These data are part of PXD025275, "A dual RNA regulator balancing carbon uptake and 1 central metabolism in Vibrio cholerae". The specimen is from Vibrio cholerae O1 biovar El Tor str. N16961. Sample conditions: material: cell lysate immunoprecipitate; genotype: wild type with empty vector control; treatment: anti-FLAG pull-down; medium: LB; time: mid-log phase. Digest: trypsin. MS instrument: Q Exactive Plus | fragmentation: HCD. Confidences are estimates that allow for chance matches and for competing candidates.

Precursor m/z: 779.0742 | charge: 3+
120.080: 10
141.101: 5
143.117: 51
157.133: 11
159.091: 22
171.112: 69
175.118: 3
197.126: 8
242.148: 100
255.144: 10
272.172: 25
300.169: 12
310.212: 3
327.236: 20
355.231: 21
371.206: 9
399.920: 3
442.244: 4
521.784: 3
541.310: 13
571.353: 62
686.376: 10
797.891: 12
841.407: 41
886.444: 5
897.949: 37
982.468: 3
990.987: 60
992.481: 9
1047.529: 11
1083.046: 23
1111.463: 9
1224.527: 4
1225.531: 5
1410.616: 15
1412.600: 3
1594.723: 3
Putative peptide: AVAIWISFEFERAEDSVLPR (prob. 99%)
Observed mass: 2334.201 Da
Residues the ladder does not order: A1-V2, F8-E11, R12-E14, S16-L18
Fragment matches: 175.118: y1+, 272.172: y2+, 571.353: y5+, 686.376: y6+, 521.784: y9++, 797.891: y13++, 841.407: y14++, 897.949: y15++, 990.987: y16++, 1047.529: y17++, 1083.046: y18++, 171.112: b2+, 242.148: b3+, 355.231: b4+, 541.310: b5+, 255.144: y2-NH3+, 982.468: y16-NH3++, 143.117: a2+, 327.236: a4+, 300.169: int. IW, 310.212: int. VLP, 371.206: int. AIW, 120.080: imm(F), 159.091: imm(W)